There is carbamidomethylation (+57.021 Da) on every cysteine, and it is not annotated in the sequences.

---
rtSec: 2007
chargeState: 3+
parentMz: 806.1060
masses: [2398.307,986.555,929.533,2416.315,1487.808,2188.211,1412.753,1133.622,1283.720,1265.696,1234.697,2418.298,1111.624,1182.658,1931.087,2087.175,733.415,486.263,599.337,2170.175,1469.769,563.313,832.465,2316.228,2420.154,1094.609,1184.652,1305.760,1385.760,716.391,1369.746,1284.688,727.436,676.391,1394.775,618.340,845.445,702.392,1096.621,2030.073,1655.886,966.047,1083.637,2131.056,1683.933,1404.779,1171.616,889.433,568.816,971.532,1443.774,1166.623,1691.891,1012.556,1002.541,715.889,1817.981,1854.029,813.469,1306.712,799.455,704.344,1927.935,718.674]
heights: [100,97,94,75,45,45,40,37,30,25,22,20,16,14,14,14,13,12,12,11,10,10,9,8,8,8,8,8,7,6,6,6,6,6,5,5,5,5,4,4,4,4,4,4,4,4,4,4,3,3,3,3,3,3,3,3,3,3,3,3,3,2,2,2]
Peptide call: VETGVIKPGMVATFGPVGLSTEVK
Probability correct: 0.99
Error: -5.0 ppm
Measured neutral mass: 2415.296 Da
Order taken from the database: V1-E2, G4-V5, P8-M10, S20-K24
Fragment annotation: y5 = 563.313, y6 = 676.391, y7 = 733.415, y8 = 832.465, y9 = 929.533, y10 = 986.555, y11 = 1133.622, y14 = 1404.779, y17²⁺ = 845.445, y18 = 1817.981, y19 = 1931.087, y19²⁺ = 966.047, y21 = 2087.175, y22 = 2188.211, y22²⁺ = 1094.609, b5 = 486.263, b6 = 599.337, b7 = 727.436, b10 = 1012.556, b11 = 1111.624, b12 = 1182.658, b13 = 1283.720, b14²⁺ = 715.889, b15 = 1487.808, b17 = 1683.933, b19 = 1854.029, y7-NH3 = 716.391, y22-H2O = 2170.175, b13-H2O = 1265.696, b14-H2O = 1412.753, b15-H2O = 1469.769, parent = 2416.315

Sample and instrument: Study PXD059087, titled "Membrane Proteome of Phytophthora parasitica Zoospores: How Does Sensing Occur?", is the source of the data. The sample was taken from Phytophthora nicotianae. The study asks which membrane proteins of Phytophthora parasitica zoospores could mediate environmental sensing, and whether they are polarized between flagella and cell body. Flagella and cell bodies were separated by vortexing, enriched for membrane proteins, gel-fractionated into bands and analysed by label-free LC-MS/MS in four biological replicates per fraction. Recorded for this sample: material: zoospore cell body membrane fraction; time: zoospore stage; medium: V8 liquid medium, then 2% water agar for 7 days, zoospores released in water; extract: membrane-enriched (Mem-PER), SDS-PAGE gel band in-gel tryptic digest. Cleaved with trypsin. Instrument used: timsTOF Pro.